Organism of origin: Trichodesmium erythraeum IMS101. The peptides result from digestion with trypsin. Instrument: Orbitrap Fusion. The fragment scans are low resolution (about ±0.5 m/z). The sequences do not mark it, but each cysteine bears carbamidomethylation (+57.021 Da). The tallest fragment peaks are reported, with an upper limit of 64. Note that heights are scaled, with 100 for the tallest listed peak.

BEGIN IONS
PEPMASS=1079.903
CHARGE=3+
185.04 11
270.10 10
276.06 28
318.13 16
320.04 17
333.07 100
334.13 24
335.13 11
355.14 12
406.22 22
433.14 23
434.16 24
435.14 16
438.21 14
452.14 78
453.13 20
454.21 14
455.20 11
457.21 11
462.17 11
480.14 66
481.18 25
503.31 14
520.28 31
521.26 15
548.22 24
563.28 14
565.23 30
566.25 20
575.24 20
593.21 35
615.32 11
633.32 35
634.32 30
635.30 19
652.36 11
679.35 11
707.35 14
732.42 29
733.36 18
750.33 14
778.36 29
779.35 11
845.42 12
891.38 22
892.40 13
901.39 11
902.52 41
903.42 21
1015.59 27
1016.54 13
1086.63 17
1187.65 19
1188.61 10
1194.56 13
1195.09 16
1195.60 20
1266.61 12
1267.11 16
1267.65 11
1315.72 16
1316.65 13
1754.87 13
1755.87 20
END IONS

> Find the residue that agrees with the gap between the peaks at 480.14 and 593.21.
The separation is 113.07, consistent with leucine or isoleucine (L/I) at residue mass 113.08.

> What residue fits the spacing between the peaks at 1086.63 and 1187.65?
It works out to 101.02, which fits threonine (T) (residue mass 101.05).

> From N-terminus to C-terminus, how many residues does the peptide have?
The peptide is 32 residues long.

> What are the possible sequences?
CDGFIIGSPTLGGHAPTQIQTALGIVLNTASK
P(correct): 0.99

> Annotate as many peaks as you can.
b2 = 276.06, b3 = 333.07, y4 = 406.22, a4 or y9^2 = 452.14, b4-H2O = 462.17, b4 = 480.14, b4 13C = 481.18, y5-NH3 = 503.31, y5 = 520.28, a5 = 565.23, b5-H2O = 575.24, b5 = 593.21, y6-H2O = 615.32, y6 = 633.32, y7 = 732.42, y8 = 845.42, y9 = 902.52, y9 13C = 903.42, y10 = 1015.59, y10 13C = 1016.54, y11 = 1086.63, y12 = 1187.65, y12 13C = 1188.61, y24^2 = 1195.09, y26^2 = 1267.11, y13 = 1315.72, y13 13C = 1316.65, y17 = 1754.87